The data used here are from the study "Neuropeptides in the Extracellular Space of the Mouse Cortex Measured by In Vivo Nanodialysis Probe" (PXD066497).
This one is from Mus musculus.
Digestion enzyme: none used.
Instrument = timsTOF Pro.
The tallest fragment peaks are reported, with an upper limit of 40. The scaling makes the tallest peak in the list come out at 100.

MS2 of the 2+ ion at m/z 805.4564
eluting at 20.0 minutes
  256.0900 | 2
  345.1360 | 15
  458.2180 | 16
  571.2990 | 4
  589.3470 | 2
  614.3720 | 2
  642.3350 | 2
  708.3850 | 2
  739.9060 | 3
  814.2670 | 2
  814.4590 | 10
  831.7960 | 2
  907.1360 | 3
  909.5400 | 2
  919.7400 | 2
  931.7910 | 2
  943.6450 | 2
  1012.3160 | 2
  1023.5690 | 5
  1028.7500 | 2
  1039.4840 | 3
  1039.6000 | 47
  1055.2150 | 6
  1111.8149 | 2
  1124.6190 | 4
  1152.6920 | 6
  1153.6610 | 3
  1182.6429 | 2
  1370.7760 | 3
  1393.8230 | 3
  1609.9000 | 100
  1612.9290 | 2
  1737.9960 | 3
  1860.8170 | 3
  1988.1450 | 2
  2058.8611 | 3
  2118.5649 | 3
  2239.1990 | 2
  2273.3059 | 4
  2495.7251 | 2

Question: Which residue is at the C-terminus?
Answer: Leucine or isoleucine, symbol L/I.

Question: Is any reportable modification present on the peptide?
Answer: Yes. Reportable: acetylation on the N-terminus.

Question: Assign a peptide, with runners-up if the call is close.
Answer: (+42.01)-SSGALLPKPQMRGLL
Confidence in the match: 0.99

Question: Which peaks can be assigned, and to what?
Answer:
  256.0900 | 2 b3-H2O
  345.1360 | 15 b4
  458.2180 | 16 b5
  571.2990 | 4 b6
  589.3470 | 2 y5
  614.3720 | 2 none
  642.3350 | 2 none
  708.3850 | 2 none
  739.9060 | 3 b14(2+)
  814.2670 | 2 none
  814.4590 | 10 y7
  831.7960 | 2 none
  907.1360 | 3 none
  909.5400 | 2 none
  919.7400 | 2 none
  931.7910 | 2 none
  943.6450 | 2 none
  1012.3160 | 2 none
  1023.5690 | 5 none
  1028.7500 | 2 none
  1039.4840 | 3 none
  1039.6000 | 47 y9
  1055.2150 | 6 none
  1111.8149 | 2 none
  1124.6190 | 4 none
  1152.6920 | 6 y10
  1153.6610 | 3 none
  1182.6429 | 2 none
  1370.7760 | 3 none
  1393.8230 | 3 y13
  1609.9000 | 100 parent
  1612.9290 | 2 none
  1737.9960 | 3 none
  1860.8170 | 3 none
  1988.1450 | 2 none
  2058.8611 | 3 none
  2118.5649 | 3 none
  2239.1990 | 2 none
  2273.3059 | 4 none
  2495.7251 | 2 none